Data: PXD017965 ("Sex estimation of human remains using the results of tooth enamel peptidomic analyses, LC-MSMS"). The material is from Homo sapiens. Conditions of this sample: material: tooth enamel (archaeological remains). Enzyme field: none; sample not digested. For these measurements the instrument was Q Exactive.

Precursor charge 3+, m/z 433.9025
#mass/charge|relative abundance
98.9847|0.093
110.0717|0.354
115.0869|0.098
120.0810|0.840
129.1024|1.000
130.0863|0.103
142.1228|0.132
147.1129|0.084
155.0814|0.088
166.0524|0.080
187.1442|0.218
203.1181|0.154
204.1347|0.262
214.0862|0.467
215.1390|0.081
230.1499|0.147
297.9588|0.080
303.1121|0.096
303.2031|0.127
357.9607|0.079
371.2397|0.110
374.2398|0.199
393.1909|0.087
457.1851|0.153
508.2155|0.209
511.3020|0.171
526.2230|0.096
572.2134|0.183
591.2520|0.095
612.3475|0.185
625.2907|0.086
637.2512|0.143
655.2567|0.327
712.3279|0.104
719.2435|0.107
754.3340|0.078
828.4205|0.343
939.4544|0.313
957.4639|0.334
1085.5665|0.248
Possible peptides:
1) ITKESETHAVGK 0.99
Chemical formula: C55H94N16O20 | Mass error: +2.0 ppm | Matched intensity: 49% | Order not shown by the fragments: I1-T2, S5-E6
Marked peaks: y1-H2O at 129.1024; H immonium at 110.0717; y8 at 828.4205; y9 at 957.4639; y9-H2O at 939.4544; y2 at 204.1347; y10 at 1085.5665; a2 at 187.1442; y4 at 374.2398; y6 at 612.3475; y5 at 511.3020; y3 at 303.2031; y1-NH3 at 130.0863; y1 at 147.1129; b2 at 215.1390